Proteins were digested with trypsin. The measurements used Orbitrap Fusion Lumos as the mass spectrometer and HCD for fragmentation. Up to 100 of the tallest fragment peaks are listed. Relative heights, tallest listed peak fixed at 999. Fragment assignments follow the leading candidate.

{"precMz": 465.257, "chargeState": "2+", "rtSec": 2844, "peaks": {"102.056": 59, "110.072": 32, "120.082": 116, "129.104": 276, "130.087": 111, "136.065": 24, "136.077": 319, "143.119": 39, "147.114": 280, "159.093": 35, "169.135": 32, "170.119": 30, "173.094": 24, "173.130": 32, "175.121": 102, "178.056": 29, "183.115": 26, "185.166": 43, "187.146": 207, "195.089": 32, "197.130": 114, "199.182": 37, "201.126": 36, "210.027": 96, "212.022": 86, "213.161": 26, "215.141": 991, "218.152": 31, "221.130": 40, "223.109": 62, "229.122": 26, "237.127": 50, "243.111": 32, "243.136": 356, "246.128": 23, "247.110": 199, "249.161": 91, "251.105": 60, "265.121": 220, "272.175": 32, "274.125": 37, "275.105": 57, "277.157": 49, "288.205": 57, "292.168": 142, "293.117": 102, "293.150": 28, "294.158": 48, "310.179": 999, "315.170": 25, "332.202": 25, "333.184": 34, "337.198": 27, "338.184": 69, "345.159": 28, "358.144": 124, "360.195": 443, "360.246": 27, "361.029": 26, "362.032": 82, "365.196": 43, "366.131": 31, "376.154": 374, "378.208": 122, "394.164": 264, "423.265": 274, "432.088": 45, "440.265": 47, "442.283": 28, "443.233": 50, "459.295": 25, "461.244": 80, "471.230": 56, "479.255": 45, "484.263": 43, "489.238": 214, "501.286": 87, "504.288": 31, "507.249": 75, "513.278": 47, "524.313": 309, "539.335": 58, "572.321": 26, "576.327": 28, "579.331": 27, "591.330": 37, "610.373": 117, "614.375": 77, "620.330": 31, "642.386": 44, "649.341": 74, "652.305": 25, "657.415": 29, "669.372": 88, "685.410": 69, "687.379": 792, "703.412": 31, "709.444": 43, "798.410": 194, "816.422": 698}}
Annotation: immonium E at 102.056, y1-H2O at 129.104, y1-NH3 at 130.087, immonium Y at 136.077, y1 at 147.114, a2 at 215.141, internal YT-CO at 237.127, b2 at 243.136, internal YT-H2O at 247.110, internal IY-CO at 249.161, internal YT at 265.121, internal EY-H2O at 275.105, internal IY at 277.157, y2-H2O at 292.168, internal EY at 293.117, y2-NH3 at 293.150, y2 at 310.179, internal EYT-H2O at 376.154, a3 at 378.208, internal EYT at 394.164, y3 at 423.265, a4 at 479.255, b4-H2O at 489.238, b4 at 507.249, y4 at 524.313, b5 at 620.330, y5-H2O at 669.372, y5 at 687.379, y6-H2O at 798.410, y6 at 816.422
Assignment: IEYTIYK (very high)
Explained intensity: 67% | Backbone bonds with an ion: 6 of 6 | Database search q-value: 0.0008 | Measured neutral mass: 928.499 Da
Likely also present: KVLC[+57.0215]LAVAVGHVK (3+), giving y4 at 440.265, y5 at 539.335, y6 at 610.373, b5 at 614.375, b6 at 685.410, y7 at 709.444